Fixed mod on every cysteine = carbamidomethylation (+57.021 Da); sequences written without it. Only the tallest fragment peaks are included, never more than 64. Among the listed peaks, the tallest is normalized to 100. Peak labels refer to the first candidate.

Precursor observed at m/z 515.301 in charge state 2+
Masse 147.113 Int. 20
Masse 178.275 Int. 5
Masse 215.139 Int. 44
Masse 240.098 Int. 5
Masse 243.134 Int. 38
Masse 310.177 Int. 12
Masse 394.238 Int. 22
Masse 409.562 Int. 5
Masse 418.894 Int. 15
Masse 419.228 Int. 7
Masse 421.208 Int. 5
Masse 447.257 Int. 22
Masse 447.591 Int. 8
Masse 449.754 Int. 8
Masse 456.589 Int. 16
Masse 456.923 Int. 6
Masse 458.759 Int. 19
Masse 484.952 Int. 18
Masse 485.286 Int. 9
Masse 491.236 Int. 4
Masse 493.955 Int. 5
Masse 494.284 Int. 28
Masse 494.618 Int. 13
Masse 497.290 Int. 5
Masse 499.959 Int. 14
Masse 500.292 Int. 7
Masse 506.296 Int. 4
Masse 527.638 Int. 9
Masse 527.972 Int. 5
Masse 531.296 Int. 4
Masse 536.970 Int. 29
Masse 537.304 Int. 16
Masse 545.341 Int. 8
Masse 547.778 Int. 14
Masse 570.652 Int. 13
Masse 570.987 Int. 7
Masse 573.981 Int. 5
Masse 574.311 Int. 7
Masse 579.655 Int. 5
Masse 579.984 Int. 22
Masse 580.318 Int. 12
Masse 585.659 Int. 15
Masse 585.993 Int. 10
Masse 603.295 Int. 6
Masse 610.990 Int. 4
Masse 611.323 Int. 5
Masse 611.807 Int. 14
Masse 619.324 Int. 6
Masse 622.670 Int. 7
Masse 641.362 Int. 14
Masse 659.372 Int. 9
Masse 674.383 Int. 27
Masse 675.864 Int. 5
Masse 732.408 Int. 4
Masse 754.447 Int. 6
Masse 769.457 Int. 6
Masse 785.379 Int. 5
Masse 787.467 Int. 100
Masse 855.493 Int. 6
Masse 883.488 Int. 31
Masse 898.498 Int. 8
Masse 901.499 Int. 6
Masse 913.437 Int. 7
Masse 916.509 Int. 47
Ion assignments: 147.113 y1 +K; 545.341 y4 +RLE; 674.383 y5 +E; 787.467 y6 +I; 394.238 y6^2; 916.509 y7 +E; 458.759 y7^2; 243.134 b2 +LE; 641.362 b5 +IER; 754.447 b6 +L; 883.488 b7 +E; 769.457 y6-H2O; 898.498 y7-H2O; 449.754 y7-H2O^2; 215.139 a2; 855.493 a7; 506.296 parent-H2O^2
Top hit: LEIERLEK
Certainty: 0.99
PTMs: none
Elemental formula: C45H80N12O15
Calculated monoisotopic mass: 1028.5866 Da
Explained intensity: 47%
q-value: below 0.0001
Order not fixed by the main ion series: none

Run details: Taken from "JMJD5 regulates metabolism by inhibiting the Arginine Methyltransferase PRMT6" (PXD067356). Species in the dataset: Homo sapiens and Mus musculus. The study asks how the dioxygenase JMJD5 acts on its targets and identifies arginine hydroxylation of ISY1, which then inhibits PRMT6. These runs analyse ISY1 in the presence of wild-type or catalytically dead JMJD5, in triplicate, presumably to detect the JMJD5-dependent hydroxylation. Recorded for this sample: genotype: JMJD5 catalytically dead mutant. The sample was digested using trypsin. Measured on Orbitrap Fusion Lumos (HCD).